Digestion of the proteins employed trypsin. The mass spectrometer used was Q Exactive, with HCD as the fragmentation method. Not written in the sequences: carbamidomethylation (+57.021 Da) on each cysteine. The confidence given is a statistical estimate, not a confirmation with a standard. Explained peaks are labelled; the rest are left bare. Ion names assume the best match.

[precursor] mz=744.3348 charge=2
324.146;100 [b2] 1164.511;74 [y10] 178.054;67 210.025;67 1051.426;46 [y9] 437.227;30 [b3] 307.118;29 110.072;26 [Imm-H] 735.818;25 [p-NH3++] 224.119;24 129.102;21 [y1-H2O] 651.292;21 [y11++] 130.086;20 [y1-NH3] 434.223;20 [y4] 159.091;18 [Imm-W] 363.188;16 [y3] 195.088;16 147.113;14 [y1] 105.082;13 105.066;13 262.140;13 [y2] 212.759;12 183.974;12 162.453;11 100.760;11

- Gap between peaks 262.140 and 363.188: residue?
  They sit 101.048 apart, and that matches threonine (T) (residue mass 101.048).

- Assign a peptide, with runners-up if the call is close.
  {"WHLNEDQMATDK": "99%"}

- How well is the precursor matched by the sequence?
  Against the calculated m/z of 744.3328, the error is +2.7 ppm.

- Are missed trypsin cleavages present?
  Zero missed sites.